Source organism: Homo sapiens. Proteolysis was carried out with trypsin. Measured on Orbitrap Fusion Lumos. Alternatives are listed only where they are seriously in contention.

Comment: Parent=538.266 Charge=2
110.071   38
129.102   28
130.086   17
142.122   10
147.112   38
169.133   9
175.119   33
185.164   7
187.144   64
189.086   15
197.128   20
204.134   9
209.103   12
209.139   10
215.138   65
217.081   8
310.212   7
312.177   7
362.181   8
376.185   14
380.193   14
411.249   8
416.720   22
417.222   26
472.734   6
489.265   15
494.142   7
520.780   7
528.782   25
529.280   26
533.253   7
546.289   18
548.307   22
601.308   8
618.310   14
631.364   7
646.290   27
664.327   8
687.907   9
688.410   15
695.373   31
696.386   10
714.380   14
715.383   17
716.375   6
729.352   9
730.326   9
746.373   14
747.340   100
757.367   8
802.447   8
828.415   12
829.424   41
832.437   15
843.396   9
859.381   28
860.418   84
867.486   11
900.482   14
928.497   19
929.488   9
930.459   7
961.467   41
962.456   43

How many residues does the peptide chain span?
Number of residues: 10.

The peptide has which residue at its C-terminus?
Lysine, i.e. K.

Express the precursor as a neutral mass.
A neutral mass of 1074.517 Da follows from (m/z − 1.00728) × 2.

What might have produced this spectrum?
LTDQEIGDGK (99%)

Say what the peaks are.
y1-18 129.102 | y1-17 130.086 | y1 147.112 | a2 187.144 | b2-18 197.128 | y2 204.134 | b2 215.138 | y4 376.185 | y5 489.265 | y6 618.310 | y7-17 729.352 | y7 746.373 | b7 757.367 | y8-18 843.396 | y9 962.456